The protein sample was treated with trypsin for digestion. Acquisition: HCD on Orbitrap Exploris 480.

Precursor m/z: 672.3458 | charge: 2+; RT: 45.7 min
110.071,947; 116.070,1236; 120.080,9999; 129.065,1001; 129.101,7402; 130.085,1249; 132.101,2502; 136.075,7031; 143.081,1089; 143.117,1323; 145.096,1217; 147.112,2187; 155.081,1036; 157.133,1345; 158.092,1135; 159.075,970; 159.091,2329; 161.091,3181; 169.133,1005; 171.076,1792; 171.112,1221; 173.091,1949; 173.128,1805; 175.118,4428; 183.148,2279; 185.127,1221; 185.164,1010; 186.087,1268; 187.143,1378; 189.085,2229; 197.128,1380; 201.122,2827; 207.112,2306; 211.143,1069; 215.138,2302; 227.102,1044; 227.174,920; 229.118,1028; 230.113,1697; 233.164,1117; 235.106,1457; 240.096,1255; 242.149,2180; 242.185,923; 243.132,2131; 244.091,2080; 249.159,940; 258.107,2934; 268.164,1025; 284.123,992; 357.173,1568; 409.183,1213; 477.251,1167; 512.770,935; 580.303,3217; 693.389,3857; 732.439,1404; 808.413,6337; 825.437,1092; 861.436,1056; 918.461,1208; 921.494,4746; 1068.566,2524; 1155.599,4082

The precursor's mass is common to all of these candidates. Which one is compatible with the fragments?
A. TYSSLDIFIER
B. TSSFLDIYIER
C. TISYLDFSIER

B: TSSFLDIYIER. Count of matched b and y ions: 1 for A, 8 for B and 2 for C.

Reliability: confident
Peak annotations:
immonium F: 120.08
immonium Y: 136.08
y1-NH3: 158.09
a2: 161.09
b2-H2O: 171.08
y1: 175.12
b2: 189.09
int(LD-CO): 201.12
int(SF-CO): 207.11
int(IE-CO): 215.14
int(LD): 229.12
int(SF): 235.11
int(IE): 243.13
b3-H2O: 258.11
y4: 580.30
y5: 693.39
y6: 808.41
y7: 921.49
y8: 1068.57
y9: 1155.60